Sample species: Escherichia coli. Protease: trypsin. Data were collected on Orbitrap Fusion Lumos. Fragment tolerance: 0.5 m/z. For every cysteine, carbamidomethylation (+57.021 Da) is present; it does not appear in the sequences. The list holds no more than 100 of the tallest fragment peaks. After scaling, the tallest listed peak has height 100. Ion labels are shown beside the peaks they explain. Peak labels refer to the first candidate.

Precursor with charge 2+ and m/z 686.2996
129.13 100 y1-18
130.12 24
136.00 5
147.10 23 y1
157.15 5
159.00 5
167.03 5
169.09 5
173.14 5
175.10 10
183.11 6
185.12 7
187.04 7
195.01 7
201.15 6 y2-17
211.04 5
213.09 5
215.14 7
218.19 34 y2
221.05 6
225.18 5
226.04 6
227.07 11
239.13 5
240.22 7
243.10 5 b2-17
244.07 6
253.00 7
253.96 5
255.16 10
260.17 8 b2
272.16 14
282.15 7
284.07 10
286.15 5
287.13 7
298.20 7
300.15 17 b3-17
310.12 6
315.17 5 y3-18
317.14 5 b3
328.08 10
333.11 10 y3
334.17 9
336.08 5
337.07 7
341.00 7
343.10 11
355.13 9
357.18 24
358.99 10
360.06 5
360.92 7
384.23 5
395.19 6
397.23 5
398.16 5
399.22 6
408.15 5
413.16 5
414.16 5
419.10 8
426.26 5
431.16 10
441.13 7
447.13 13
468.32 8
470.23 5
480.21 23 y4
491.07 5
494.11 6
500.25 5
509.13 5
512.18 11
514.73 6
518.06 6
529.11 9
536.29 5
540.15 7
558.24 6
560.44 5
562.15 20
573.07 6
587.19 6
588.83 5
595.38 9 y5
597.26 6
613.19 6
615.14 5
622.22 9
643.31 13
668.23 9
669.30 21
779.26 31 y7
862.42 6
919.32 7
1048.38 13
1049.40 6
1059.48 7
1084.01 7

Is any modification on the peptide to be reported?
Yes, the peptide bears oxidation on M5.

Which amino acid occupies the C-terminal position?
Lysine, K.

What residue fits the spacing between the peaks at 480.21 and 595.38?
A gap of 115.17 fits aspartate (D), residue mass 115.03.

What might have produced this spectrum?
MKGEM[Oxidation]PSDFDAK (almost certain)

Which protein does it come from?
Transketolase 1 (tktA, P27302), residues 329 to 340.